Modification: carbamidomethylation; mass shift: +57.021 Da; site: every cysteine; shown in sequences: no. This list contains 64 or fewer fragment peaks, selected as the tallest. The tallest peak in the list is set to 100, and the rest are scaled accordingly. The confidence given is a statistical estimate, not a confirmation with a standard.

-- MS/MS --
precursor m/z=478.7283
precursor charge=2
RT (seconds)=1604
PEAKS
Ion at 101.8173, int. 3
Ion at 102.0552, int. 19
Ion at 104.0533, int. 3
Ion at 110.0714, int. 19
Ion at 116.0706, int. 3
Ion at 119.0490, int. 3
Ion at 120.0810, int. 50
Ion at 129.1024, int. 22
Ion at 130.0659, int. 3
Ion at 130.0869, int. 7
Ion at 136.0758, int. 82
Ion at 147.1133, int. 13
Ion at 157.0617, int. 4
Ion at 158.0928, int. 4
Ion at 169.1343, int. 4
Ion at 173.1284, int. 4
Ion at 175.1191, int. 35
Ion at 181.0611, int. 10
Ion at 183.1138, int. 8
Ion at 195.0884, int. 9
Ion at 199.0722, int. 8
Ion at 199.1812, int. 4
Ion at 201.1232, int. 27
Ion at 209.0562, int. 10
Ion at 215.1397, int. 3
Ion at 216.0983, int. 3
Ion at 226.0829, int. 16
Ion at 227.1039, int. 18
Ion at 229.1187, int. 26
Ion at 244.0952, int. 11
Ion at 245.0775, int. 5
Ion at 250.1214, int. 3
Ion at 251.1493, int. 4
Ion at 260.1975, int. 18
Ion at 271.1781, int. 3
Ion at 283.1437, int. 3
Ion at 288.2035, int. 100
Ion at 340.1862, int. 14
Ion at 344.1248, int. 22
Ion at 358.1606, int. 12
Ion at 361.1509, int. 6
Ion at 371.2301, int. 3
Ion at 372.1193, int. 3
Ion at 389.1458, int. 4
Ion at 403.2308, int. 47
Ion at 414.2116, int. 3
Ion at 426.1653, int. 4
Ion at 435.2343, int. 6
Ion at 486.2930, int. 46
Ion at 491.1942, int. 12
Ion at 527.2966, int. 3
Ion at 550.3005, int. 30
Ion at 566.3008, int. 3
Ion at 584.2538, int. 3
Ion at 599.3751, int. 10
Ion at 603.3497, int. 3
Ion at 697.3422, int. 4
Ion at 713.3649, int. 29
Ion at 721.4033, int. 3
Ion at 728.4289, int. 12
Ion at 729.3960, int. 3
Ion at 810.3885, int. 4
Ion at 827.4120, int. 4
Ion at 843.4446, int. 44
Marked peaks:
175.1191	y1 +R
288.2035	y2 +I
403.2308	y3 +D
550.3005	y4 +F
713.3649	y5 +Y
827.4120	y6 +N
414.2116	y6 2+
244.0952	b2 +EN
158.0928	y1-NH3
271.1781	y2-NH3
810.3885	y6-NH3
226.0829	b2-H2O
389.1458	b3-H2O
102.0552	a1
216.0983	a2
426.1653	int. YFD
120.0810	imm(F)
136.0758	imm(Y)
ID: ENYFDIR, probability 0.99
PTMs: none
Monoisotopic mass: 955.4399 Da
Mass error: +2.2 ppm
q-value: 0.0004
Order not shown by the fragments: none
Looks chimeric with: IDELPEIK, 2+, precursor 478.77. Ions: y1 147.1133, b2 229.1187, y2 260.1975, b3 358.1606, y4 486.2930, y5 599.3751, b6 697.3422, y7 843.4446

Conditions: Experimental condition: organism: Plasmodium falciparum; strain: NF54; extract: streptavidin pull-down of biotinylated proteins; method: nanoLC-MS/MS Orbitrap Exploris 480 DDA positive mode. The proteins had been digested by trypsin. Ions fragmented via HCD.